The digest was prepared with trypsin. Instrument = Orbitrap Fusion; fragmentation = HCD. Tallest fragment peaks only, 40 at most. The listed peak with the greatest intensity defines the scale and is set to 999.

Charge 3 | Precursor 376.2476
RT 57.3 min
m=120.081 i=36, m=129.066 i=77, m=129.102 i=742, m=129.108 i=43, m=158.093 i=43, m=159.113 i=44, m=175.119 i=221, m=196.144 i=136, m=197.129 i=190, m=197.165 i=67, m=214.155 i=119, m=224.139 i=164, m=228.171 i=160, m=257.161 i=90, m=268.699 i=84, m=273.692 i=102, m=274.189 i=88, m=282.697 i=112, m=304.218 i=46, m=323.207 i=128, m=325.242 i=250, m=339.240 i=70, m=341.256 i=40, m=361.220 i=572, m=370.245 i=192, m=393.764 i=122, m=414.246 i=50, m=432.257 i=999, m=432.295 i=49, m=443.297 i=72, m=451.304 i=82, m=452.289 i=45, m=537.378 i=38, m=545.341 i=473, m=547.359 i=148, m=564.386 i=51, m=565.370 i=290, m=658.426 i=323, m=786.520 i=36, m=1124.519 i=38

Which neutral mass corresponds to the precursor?
1125.721 Da = 3 × (m/z − 1.00728).

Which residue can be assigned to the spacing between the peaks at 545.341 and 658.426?
Subtraction gives 113.085, which matches the residue mass of leucine or isoleucine (L/I) (113.084).

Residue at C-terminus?
R, that is, arginine.

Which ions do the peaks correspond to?
y1 (175.119); y2 (274.189); y3 (361.220); y4 (432.257); y5 (545.341); y6 (658.426); y7 (786.520); y7(2+) (393.764); y8(2+) (443.297); y1-17 (158.093); y2-17 (257.161); y4-18 (414.246); b2-18 (224.139); b3-18 (323.207); b4-18 (451.304); b4-17 (452.289); b5-18 (564.386); b5-17 (565.370); b5-18(2+) (282.697); b6-18(2+) (339.240); a2 (214.155); prec-18(3+) (370.245); int. VK (228.171); int. IVK (341.256)

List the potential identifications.
1. QIVKLLASVR, very high, 99%

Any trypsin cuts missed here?
Cleavage did not occur after K4; the total is 1.

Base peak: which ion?
The peak at m/z 432.257 belongs to y4, i.e. the last 4 residues (ASVR), charge 1+.

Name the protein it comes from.
PAX3- and PAX7-binding protein 1 (PAXBP1, Q9Y5B6), residues 884 to 893.

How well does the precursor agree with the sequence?
Theoretical m/z = 376.2484, thus error = -2.1 ppm.